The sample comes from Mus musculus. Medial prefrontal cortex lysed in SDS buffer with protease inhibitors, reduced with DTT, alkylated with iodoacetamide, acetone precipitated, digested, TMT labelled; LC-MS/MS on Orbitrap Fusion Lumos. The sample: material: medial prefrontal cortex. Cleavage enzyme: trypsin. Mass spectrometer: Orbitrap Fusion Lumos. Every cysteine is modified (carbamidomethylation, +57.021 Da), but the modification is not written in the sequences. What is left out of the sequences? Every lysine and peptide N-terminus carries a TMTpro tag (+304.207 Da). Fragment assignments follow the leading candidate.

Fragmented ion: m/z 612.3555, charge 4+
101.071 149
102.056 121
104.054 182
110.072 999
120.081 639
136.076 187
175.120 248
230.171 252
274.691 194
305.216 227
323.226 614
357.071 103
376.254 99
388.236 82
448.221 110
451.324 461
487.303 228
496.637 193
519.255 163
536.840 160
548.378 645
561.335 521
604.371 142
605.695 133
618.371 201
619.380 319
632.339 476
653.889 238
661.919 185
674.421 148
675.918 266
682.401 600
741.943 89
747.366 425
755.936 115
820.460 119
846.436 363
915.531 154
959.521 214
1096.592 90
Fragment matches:
- y1 +K, 451.324
- y2 +P, 548.378
- y2^2, 274.691
- b4^2, 536.840
- b5^2 +Y, 618.371
- b6^2 +A, 653.889
- b7^2 +G, 682.401
- b8^2 +F, 755.936
- b9^2 +E, 820.460
- y12-H2O^2, 846.436
- imm. Q, 101.071
- imm. E, 102.056
- imm. M, 104.054
- imm. F, 120.081
- imm. Y, 136.076
- tag ion, 305.216
Putative IDs:
  KTFSYAGFEMQPK 0.90
Formula: C95[13C]21H179N19[15N]6O29S | Calculated mass: 2445.3548 Da | Error: +15.6 ppm | Cleavages seen: 8 of 12 | Species: Mus musculus | Measured neutral mass: 2445.393 Da | Residues the ladder does not order: K1-S4, M10-Q11